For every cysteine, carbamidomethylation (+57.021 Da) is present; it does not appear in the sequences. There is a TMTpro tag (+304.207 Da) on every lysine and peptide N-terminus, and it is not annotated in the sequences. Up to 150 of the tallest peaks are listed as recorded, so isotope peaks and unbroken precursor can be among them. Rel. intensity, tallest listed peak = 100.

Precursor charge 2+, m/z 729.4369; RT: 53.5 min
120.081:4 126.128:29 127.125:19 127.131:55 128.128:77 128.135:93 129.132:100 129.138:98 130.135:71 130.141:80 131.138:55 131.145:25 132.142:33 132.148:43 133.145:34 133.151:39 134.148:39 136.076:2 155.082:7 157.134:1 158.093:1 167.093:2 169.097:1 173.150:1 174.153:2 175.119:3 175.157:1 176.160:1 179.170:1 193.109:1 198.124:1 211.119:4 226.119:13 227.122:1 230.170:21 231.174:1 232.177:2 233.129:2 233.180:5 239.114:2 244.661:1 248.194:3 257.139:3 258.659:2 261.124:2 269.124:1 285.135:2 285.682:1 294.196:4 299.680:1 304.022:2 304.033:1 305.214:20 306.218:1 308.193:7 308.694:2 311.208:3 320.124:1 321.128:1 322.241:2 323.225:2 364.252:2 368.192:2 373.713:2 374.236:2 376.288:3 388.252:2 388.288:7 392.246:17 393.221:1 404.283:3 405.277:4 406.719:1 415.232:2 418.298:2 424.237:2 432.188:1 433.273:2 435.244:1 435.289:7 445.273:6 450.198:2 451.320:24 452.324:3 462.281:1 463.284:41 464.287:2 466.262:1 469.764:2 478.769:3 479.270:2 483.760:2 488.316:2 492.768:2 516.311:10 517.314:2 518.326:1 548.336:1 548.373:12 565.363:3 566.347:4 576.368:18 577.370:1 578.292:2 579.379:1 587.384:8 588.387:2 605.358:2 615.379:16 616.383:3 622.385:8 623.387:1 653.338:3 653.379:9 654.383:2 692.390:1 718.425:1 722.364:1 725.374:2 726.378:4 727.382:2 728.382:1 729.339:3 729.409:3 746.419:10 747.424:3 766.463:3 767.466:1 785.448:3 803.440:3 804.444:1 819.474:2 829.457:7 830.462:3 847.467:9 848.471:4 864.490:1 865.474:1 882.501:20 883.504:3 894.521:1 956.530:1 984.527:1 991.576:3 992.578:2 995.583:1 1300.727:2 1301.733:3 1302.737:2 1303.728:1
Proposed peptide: SAIPYGNK, very high, 99%
Elemental formula: C54[13C]14H110N12[15N]4O18 | Share of listed intensity explained: 77% | Backbone bonds with an ion: 7 of 7 | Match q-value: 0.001 | Organism: Rattus norvegicus | Order not shown by the fragments: none
Peak annotations: 126.128 [reporter] | 127.125 [reporter] | 127.131 [reporter] | 128.128 [reporter] | 128.135 [reporter] | 129.132 [reporter] | 129.138 [reporter] | 130.135 [reporter] | 130.141 [reporter] | 131.138 [reporter] | 131.145 [reporter] | 132.142 [reporter] | 132.148 [reporter] | 133.145 [reporter] | 133.151 [reporter] | 134.148 [reporter] | 136.076 [imm. Y] | 305.214 [whole tag] | 306.218 [whole tag isotope] | 364.252 [a1+] | 392.246 [b1+] | 432.188 [internal-PYGN] | 435.289 [a2+] | 445.273 [b2-H2O+] | 451.320 [y1+] | 452.324 [y1+ isotope] | 463.284 [b2+] | 464.287 [b2+ isotope] | 548.336 [y2-NH3+] | 548.373 [a3+] | 565.363 [y2+] | 576.368 [b3+] | 577.370 [b3+ isotope] | 605.358 [y3-NH3+] | 622.385 [y3+] | 623.387 [y3+ isotope] | 785.448 [y4+] | 865.474 [y5-NH3+] | 882.501 [y5+] | 883.504 [y5+ isotope] | 995.583 [y6+]

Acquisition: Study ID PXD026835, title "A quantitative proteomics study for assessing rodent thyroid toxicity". Organism of origin: Rattus norvegicus. The sample: strain: Wistar (RjHan:WI), male; material: liver; fraction: 1. Proteolytic enzyme: trypsin. For these measurements the instrument was Q Exactive HF and fragmentation was done by HCD.